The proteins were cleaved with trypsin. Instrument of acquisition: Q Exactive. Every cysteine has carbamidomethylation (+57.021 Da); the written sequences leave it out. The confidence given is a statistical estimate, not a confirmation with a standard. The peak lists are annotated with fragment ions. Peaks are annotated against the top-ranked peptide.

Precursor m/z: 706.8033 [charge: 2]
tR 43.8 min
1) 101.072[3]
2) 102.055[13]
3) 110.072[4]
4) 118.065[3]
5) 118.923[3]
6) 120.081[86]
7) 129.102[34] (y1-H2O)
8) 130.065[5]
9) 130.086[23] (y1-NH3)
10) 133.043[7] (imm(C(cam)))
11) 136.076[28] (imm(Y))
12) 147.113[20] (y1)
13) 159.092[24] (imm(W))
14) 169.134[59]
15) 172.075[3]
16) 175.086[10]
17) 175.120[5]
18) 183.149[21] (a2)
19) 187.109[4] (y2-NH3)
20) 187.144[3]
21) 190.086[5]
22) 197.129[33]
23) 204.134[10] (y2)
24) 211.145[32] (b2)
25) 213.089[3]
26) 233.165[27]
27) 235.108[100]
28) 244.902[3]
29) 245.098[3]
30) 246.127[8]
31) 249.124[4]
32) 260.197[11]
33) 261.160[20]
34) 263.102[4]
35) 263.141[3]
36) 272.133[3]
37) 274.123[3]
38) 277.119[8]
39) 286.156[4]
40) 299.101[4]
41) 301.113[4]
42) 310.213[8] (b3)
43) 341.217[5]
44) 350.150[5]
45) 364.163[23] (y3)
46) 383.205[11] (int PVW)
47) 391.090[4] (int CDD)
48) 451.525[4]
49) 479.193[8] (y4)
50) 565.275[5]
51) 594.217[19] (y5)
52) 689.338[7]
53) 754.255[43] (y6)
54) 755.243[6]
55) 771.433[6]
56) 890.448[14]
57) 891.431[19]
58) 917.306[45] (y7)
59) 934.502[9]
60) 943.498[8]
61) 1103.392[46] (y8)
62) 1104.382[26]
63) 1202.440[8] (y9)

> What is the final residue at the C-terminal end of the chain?
Lysine (K).

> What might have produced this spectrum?
IPVWYCDDCGK
Confidence in the match: 99%

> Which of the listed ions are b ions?
b2 and b3.